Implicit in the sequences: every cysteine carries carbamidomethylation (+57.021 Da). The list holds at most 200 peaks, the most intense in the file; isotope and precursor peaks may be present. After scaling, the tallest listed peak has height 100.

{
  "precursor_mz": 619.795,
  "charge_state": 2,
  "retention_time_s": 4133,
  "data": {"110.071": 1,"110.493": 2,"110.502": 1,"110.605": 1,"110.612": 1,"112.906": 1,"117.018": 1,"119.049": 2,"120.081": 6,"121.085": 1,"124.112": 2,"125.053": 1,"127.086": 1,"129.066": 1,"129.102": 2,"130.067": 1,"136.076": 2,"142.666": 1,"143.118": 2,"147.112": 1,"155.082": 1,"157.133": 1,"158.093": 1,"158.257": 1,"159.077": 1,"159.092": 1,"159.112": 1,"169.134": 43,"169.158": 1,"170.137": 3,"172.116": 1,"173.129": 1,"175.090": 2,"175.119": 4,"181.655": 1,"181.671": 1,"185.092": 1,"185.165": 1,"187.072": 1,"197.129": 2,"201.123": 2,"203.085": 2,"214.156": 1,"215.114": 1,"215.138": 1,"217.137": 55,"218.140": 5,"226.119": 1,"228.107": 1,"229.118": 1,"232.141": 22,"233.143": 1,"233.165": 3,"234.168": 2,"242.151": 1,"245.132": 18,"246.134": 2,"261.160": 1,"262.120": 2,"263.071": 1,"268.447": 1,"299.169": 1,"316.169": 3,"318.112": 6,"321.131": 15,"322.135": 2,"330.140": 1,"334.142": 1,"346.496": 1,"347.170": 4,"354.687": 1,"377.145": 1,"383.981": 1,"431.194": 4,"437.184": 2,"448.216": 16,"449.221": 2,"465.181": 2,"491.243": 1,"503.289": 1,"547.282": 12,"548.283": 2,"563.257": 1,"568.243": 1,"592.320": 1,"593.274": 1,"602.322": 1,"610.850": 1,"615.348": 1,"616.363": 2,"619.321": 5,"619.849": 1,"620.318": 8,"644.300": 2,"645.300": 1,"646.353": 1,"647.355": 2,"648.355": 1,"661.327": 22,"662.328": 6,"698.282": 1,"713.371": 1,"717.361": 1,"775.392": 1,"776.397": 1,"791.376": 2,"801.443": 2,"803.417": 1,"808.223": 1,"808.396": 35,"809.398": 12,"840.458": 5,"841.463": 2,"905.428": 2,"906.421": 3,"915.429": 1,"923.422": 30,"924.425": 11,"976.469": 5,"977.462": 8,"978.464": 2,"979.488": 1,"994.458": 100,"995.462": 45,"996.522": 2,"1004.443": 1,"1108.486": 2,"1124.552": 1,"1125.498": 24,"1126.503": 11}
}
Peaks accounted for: y1 (175.119), y2 (232.141), y3 (347.170), y4 (448.216), y5 (547.282), y6 (661.327), y7 (808.396), y8 (923.422), y9 (994.458), y10 (1125.498), y10 2+ (563.257), b2 (245.132), b3 (316.169), b4 (431.194), b7 (791.376), y1-NH3 (158.093), y2-NH3 (215.114), y3-NH3 (330.140), y6-NH3 (644.300), a2 (217.137), internal AD-CO (159.077), internal VT-CO (173.129), internal MA-CO (175.090), internal AD (187.072), internal VT (201.123), internal MA (203.085), internal FN (262.120), internal MAD (318.112), internal ADF (334.142), internal DFN (377.145), internal MADF (465.181), immonium F (120.081), immonium F M+1 (121.085), a2 M+1 (218.140), y2 M+1 (233.143), b2 M+1 (246.134), y4 M+1 (449.221), y5 M+1 (548.283), y6-NH3 M+1 (645.300), y6 M+1 (662.328), y7 M+1 (809.398), y8 M+1 (924.425), y9 M+1 (995.462), y10 M+1 (1126.503)
Proposed sequence: IMADFNVTDGR - 99%
Formula: C52H83N15O18S | Monoisotopic mass: 1237.5761 Da | Backbone bonds with an ion: 10 of 10 | From protein: Acetoacetate decarboxylase (Rv3519, O53564) | Location: 124-134 | Species: Mycobacterium tuberculosis | Order not shown by the fragments: none

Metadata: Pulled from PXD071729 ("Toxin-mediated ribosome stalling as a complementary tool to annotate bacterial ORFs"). The sample was obtained from Mycobacterium tuberculosis H37Rv. Protein digestion was performed with trypsin. The measurements were made on Orbitrap Eclipse.